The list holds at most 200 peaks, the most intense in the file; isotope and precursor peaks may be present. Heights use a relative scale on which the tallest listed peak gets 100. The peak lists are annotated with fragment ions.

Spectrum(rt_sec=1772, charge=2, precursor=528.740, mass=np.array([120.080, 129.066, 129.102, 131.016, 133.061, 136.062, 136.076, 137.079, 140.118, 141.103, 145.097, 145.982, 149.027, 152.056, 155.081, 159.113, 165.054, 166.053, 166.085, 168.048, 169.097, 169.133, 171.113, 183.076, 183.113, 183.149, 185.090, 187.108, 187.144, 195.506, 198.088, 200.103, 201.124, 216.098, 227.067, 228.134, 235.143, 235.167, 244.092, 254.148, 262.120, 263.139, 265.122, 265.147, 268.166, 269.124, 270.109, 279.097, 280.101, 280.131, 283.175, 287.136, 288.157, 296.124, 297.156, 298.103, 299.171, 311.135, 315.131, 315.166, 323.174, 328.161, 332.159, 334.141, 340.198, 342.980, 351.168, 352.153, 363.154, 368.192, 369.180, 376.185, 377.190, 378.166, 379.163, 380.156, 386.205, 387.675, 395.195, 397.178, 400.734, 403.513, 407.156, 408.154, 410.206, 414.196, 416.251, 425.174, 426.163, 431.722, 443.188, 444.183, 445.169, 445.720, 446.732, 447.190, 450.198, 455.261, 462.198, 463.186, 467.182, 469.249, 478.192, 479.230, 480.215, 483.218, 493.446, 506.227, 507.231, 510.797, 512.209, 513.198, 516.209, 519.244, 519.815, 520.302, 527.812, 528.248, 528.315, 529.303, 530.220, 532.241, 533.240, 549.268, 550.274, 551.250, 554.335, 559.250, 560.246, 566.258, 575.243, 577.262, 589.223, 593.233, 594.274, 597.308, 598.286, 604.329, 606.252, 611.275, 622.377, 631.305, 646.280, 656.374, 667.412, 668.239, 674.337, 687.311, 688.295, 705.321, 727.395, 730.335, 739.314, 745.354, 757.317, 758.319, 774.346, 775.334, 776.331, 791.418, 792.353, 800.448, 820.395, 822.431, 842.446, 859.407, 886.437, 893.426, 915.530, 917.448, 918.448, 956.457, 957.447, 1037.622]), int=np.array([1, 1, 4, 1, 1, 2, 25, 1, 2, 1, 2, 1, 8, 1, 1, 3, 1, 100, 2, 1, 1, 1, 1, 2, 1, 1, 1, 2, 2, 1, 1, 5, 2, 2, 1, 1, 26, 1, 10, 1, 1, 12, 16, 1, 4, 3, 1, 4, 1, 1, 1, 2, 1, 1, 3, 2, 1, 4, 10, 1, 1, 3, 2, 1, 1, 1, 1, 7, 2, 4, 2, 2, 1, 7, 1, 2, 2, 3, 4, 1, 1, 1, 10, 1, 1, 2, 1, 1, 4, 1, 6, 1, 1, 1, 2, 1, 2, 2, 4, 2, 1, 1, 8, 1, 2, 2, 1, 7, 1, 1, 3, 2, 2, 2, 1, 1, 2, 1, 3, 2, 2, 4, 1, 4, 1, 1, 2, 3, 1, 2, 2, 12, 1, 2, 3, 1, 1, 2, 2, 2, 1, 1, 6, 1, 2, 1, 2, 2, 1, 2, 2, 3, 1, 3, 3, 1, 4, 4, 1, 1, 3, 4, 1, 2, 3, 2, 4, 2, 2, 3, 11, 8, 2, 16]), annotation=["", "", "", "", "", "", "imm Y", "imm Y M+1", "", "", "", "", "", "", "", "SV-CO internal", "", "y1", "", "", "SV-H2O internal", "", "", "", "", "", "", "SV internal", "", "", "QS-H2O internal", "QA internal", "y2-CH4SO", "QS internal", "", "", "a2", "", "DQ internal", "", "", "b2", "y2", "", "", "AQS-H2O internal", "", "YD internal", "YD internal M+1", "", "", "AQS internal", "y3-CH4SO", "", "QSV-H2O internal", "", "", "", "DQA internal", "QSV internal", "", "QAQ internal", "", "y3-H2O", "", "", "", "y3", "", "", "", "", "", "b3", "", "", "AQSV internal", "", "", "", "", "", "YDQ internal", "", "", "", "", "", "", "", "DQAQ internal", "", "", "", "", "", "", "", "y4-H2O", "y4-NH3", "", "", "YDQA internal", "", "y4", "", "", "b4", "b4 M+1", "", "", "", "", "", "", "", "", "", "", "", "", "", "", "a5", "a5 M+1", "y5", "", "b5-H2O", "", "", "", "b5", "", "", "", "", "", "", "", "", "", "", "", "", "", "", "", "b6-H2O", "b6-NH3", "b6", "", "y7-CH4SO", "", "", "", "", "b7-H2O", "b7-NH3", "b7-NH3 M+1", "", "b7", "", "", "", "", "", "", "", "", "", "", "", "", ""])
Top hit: VYDQAQSVM(+15.99) - 99%
Mods: oxidation on M9
Monoisotopic mass: 1055.4594 Da
Matched intensity: 57%
Bonds covered: 7 of 8
Protein's organism: Homo sapiens
Precursor neutral mass: 1055.465 Da

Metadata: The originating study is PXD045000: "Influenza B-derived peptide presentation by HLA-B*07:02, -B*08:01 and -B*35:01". Species: Homo sapiens. Sample conditions: strain: C1R.B*35:01; material: B-lymphoblastoid cells; genotype: transfected with HLA-B*35:01; treatment: uninfected; extract: HLA class I peptides immunopurified with W6/32 antibody; fraction: pool 1. Was there a digestion step? No, the peptides were measured without protease treatment. MS used: Q Exactive.